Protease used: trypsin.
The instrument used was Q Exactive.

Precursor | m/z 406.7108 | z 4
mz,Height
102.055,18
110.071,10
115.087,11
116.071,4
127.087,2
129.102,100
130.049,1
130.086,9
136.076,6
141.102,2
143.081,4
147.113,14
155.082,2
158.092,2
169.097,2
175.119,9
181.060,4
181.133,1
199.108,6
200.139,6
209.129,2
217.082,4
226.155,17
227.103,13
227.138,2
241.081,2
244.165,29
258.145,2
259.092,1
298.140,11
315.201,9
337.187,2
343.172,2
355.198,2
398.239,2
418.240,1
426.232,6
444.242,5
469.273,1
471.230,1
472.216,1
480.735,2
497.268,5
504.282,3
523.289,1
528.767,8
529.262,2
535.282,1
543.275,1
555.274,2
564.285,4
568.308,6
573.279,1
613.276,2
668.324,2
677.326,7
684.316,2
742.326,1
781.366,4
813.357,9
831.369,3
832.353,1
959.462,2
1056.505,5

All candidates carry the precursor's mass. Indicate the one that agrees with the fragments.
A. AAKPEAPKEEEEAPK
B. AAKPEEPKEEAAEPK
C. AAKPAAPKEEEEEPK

A, i.e. AAKPEAPKEEEEAPK.

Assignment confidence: almost certain, 99%
Identified fragments:
* 147.113 = y1
* 244.165 = y2
* 315.201 = y3
* 444.242 = y4
* 573.279 = y5
* 831.369 = y7
* 959.462 = y8
* 1056.505 = y9
* 528.767 = y9^2+
* 564.285 = y10^2+
* 677.326 = y12^2+
* 143.081 = b2
* 497.268 = b5
* 568.308 = b6
* 129.102 = y1-H2O
* 130.086 = y1-NH3
* 226.155 = y2-H2O
* 227.138 = y2-NH3
* 426.232 = y4-H2O
* 555.274 = y5-H2O
* 684.316 = y6-H2O
* 813.357 = y7-H2O
* 471.230 = y8-H2O^2+
* 668.324 = y12-H2O^2+
* 127.087 = b3-H2O^2+
* 115.087 = a2
* 469.273 = a5
* 298.140 = internal-PEA
* 337.187 = internal-KPE-H2O
* 355.198 = internal-KPE
* 613.276 = internal-PKEEE
* 742.326 = internal-PKEEEE
* 102.055 = E immonium